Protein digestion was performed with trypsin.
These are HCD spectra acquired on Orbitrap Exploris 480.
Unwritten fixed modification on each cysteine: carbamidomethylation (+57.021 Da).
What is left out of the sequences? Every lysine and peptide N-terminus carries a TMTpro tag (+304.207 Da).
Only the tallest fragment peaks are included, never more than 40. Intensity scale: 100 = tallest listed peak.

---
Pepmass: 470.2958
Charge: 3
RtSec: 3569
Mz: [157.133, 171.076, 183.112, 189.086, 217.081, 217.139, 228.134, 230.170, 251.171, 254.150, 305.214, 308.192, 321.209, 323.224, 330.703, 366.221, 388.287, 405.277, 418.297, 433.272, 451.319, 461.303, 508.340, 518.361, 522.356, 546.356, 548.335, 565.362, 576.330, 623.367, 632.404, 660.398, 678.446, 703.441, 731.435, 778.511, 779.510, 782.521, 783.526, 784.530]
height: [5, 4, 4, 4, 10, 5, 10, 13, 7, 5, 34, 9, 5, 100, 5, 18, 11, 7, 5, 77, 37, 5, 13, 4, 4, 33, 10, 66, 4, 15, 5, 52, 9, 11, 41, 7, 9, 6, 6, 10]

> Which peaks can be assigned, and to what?
451.319 is y1 +K | 565.362 is y2 +N | 678.446 is y3 +L | 433.272 is b1 +Q | 546.356 is b2 +L | 660.398 is b3 +N | 731.435 is b4 +A | 548.335 is y2-NH3 | 405.277 is a1 | 518.361 is a2 | 632.404 is a3 | 703.441 is a4 | 228.134 is int. LN | 305.214 is tag ion

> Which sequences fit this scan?
QLNALNK, 99%

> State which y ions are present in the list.
y1, y2 and y3.

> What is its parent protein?
Aldo-keto reductase family 1 member A1 (AKR1A1, P14550), residues 288 to 294; number of other genes with the same peptide: 1.